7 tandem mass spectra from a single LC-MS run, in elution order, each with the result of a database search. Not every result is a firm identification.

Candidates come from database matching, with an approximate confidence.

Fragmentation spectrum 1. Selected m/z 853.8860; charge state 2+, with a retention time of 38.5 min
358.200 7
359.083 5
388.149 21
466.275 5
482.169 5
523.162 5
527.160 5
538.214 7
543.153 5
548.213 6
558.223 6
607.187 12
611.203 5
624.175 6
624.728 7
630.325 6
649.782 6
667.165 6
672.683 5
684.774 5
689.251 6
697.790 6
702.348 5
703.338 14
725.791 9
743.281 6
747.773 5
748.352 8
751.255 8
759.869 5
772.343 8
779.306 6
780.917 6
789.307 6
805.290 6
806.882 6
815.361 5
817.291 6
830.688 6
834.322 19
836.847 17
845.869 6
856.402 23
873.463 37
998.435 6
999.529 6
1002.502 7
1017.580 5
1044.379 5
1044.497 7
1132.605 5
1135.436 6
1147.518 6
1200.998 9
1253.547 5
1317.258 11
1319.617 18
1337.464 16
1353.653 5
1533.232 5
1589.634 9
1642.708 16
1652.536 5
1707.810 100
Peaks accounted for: y7 at 873.463; y8 at 1002.502; y11 at 1319.617; b4 at 388.149; b8 at 834.322; b6-H2O at 558.223; b8-NH3 at 817.291
Likeliest peptide: NGDTSTEEPM[Oxidation]LNVQR (60%); or something unlisted (40%)

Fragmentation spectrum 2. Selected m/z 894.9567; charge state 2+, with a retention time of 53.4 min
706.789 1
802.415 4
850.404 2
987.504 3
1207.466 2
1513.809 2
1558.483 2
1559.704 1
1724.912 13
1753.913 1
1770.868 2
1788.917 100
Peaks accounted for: y8 at 802.415; y16 at 1513.809; b10 at 987.504; parent at 1788.917
Likeliest peptide: M[Oxidation]QVGGDGVKVPGIDATTK (60%); or something unlisted (40%)

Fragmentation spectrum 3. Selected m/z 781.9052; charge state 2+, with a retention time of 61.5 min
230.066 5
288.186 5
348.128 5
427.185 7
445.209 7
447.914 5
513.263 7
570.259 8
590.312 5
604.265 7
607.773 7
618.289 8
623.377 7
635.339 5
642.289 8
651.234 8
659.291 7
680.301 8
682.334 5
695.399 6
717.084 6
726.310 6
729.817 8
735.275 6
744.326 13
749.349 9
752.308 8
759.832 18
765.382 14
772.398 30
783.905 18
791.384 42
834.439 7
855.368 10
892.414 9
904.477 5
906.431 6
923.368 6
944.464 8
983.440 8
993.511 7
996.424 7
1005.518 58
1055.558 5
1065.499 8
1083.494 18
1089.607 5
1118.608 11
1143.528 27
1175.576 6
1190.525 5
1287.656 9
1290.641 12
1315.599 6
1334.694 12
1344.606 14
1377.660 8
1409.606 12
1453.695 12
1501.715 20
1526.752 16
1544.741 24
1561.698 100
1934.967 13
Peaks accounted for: y7 at 791.384; y8 at 904.477; y9 at 1005.518; y10 at 1118.608; b4 at 445.209
Likeliest peptide: TQNTITISELGTER (90%)
Modified residues: none
Theoretical neutral mass: 1561.7948 Da
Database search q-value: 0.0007
From protein: Phospholipid-transporting ATPase IC (ATP8B1, O43520)

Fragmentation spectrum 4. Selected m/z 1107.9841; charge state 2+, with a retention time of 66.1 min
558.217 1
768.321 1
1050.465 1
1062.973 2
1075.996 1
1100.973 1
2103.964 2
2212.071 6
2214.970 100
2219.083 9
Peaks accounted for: y18(2+) at 1050.465; b6 at 558.217; parent-CH4SO(2+) at 1075.996
Likeliest peptide: DDQGAAKPFTEEDFQEM[Oxidation]IK (60%); or something unlisted (40%)

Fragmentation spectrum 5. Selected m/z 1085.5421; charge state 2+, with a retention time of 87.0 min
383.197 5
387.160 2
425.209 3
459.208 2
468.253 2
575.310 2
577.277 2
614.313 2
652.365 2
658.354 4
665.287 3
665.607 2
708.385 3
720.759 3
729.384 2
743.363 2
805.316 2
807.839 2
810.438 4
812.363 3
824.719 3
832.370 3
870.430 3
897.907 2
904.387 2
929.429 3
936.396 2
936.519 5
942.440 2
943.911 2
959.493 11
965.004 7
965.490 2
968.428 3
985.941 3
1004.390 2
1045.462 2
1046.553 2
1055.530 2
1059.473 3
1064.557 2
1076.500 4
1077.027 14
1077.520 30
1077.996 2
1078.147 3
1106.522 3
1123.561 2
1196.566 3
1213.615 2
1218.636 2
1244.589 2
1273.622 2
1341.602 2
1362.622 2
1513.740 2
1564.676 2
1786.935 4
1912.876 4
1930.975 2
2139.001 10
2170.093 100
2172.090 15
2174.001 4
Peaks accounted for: y6 at 658.354; y9 at 959.493; y10 at 1106.522; y12 at 1362.622; b7 at 652.365; b10 at 936.519; b11 at 1064.557; b11-H2O at 1046.553; parent-NH3(2+) at 1077.027; parent at 2170.093; parent-NH3(2+) M+1 at 1077.520
Likeliest peptide: LGAPALEGVQQM[Oxidation]PGFPEGSLR (90%)
Modified residues: oxidation on M12
Theoretical neutral mass: 2169.0888 Da
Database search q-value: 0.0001
From protein: Protein mab-21-like 4 (MAB21L4, Q08AI8)

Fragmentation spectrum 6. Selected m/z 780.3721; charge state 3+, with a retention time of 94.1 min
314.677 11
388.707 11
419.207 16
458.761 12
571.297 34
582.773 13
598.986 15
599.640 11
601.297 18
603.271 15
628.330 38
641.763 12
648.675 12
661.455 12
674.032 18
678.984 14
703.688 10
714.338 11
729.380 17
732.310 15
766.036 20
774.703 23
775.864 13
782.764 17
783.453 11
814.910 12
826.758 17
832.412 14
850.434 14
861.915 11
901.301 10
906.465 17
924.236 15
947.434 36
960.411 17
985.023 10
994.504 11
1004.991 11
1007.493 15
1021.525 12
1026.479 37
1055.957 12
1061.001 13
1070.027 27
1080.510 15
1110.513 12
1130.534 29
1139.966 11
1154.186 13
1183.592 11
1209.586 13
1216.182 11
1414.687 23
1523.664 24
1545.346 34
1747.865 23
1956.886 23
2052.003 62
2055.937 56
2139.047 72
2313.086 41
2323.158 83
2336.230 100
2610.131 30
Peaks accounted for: y6 at 628.330; y6(2+) at 314.677; y10 at 1110.513; y11 at 1209.586; y18 at 2052.003; b10 at 1130.534; b19(2+) at 1026.479; y19-H2O(2+) at 1061.001; parent-NH3(3+) at 774.703
Likeliest peptide: SLSPVFNHTM[Oxidation]VYDGFGPADLR (90%)
Modified residues: oxidation on M10
Theoretical neutral mass: 2338.1052 Da
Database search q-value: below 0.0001
From protein: Synaptotagmin-like protein 1 (SYTL1, Q8IYJ3)

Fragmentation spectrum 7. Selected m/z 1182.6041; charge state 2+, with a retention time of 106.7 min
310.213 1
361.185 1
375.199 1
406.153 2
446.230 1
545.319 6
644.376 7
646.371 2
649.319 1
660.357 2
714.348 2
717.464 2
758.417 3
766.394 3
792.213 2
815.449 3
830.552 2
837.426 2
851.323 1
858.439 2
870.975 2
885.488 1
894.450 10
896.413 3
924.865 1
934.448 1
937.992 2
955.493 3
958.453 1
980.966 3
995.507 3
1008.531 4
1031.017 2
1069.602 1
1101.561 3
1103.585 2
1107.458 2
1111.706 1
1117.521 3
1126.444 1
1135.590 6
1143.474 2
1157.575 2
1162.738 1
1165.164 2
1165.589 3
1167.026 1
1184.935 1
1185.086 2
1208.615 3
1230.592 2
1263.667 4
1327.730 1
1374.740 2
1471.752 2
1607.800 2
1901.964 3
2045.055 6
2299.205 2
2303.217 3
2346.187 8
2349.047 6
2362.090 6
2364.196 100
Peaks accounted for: y6 at 766.394; y7 at 837.426; y8 at 894.450; y10 at 1135.590; y12 at 1263.667; y20(2+) at 995.507; y21(2+) at 1031.017; b4 at 375.199; b7 at 644.376; b8 at 758.417; b9 at 815.449; b12 at 1101.561; y19-NH3 at 1901.964; b11-H2O at 955.493; parent at 2364.196
Likeliest peptide: GFVAAVVNGSAQGAQIGAM[Oxidation]LM[Oxidation]AIR (90%)
Modified residues: oxidation on M19 and oxidation on M21
Theoretical neutral mass: 2363.2090 Da
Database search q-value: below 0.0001
From protein: Thymidine phosphorylase (TYMP, P19971)

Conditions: The origin of the sample is Homo sapiens. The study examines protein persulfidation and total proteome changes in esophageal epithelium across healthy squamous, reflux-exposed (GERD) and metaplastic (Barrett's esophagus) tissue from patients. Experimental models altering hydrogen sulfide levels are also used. The proteins had been digested by trypsin. Measured on timsTOF Pro 2.